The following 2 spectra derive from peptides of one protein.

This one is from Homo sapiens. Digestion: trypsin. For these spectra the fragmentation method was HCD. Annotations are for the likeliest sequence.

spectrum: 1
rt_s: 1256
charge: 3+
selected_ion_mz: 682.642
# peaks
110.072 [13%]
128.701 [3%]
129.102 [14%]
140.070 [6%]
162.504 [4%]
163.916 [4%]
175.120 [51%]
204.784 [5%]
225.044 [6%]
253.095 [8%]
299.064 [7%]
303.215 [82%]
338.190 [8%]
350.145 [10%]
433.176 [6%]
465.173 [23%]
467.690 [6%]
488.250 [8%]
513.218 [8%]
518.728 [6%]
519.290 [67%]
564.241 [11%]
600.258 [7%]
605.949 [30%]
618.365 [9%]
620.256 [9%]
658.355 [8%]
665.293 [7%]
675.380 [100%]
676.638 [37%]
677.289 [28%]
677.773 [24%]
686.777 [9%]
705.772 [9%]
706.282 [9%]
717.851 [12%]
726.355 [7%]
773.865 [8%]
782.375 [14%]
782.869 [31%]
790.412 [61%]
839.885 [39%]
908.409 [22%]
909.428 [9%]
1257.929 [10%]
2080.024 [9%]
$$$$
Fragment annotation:
ion	m/z
y6	675.380
y2	303.215
y4	519.290
y7	790.412
y1	175.120
y15++	839.885
precursor-H2O+++	676.638
y16+++	605.949
b4-H2O	465.173
y16++	908.409
y14++	782.375
immonium H	110.072
y13++	717.851
b3-H2O	350.145
b13-H2O++	705.772
y5	618.365
b13-NH3++	706.282
b11-NH3++	620.256
internal HD	253.095
y9++	488.250
y6++	338.190
y14-NH3++	773.865
y6-NH3	658.355
b7-H2O++	433.176
Peptide call: ETHDERDSTGQDGVSEKR [almost certain]

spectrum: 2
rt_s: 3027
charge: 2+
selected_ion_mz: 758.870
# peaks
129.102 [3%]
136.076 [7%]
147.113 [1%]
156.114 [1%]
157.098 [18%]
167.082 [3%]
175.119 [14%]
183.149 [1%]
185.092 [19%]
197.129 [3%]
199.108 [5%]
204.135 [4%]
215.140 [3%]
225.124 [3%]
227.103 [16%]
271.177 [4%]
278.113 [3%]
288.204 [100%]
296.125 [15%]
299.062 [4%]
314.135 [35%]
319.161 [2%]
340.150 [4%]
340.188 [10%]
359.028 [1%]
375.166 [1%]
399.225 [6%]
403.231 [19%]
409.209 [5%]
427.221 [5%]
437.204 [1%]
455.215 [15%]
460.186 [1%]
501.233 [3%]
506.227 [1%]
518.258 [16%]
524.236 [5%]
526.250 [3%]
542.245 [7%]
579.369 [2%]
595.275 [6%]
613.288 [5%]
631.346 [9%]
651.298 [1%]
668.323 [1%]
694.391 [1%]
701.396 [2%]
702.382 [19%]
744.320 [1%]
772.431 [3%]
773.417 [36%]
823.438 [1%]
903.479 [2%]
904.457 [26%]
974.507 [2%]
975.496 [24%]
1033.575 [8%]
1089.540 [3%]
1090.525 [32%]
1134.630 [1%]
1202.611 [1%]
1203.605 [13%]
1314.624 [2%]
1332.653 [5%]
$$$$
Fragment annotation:
ion	m/z
y2	288.204
y7	773.417
b3	314.135
y10	1090.525
y8	904.457
y9	975.496
y6	702.382
b2	185.092
y3	403.231
a2	157.098
y4	518.258
internal PE	227.103
internal PELD	455.215
b3-H2O	296.125
y1	175.119
y11	1203.605
internal PEL	340.188
y5	631.346
b5	542.245
b6-H2O	595.275
a4	399.225
internal PE-CO	199.108
b4	427.221
b6	613.288
y12	1332.653
b4-H2O	409.209
b5-H2O	524.236
y2-NH3	271.177
y4-NH3	501.233
internal PELDA	526.250
b2-H2O	167.082
b7	744.320
Peptide call: SPELDAMAALN(deam)DIR [almost certain]

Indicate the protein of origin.
N-chimaerin (CHN1, P15882).

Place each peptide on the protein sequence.
ETHDERDSTGQDGVSEKR (166-183), SPELDAMAALNDIR (429-442).

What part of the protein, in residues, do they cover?
A total of 32 of 459 residues (7%).